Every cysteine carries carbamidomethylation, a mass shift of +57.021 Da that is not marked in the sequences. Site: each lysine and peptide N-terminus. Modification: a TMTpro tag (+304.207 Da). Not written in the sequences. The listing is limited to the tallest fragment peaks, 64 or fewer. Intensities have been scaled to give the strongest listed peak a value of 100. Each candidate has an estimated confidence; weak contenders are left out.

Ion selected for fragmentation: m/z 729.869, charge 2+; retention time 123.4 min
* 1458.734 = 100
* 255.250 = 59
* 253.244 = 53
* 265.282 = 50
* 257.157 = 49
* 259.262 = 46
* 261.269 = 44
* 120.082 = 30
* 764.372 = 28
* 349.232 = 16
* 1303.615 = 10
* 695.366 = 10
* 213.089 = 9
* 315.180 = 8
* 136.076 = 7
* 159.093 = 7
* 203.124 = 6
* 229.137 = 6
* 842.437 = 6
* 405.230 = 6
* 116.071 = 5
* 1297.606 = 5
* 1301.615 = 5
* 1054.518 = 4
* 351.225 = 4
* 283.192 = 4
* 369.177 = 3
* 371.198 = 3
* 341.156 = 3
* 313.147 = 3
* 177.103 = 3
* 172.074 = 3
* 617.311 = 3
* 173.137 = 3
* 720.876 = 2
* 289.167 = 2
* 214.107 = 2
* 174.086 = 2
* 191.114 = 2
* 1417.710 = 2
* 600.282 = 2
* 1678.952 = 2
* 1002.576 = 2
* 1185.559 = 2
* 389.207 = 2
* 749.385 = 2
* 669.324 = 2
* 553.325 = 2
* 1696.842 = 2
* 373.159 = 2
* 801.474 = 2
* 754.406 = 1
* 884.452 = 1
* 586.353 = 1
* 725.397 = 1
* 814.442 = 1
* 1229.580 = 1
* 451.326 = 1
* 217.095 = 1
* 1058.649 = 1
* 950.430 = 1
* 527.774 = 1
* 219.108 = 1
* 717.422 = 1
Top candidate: GFADFPDMVR
Assignment confidence: 0.98
Modifications: only the fixed ones
Molecular formula: C60[13C]7H100N14[15N]2O18S
Bond coverage: 5 of 9
Peptide ends: one end was not made by the enzyme
Matched peaks: precursor+ 1458.734 | y2-NH3+ 257.157 | Imm-F 120.082 | y6+ 764.372 | b4+ 695.366 | b5+ 842.437 | y3+ 405.230 | b7+ 1054.518 | y5+ 617.311 | precursor-H2O++ 720.876 | y5-NH3+ 600.282 | b8+ 1185.559 | a5+ 814.442 | y8+ 950.430

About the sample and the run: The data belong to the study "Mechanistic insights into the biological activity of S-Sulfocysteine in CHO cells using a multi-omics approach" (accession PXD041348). The sample was obtained from Cricetulus griseus. Conditions of this sample: run type: fraction series; strain: CHO-K1 GS; material: cells; extract: tryptic peptides, high pH reversed-phase fraction; fraction: fraction 3. The proteins had been digested by trypsin. The instrument used was timsTOF Pro.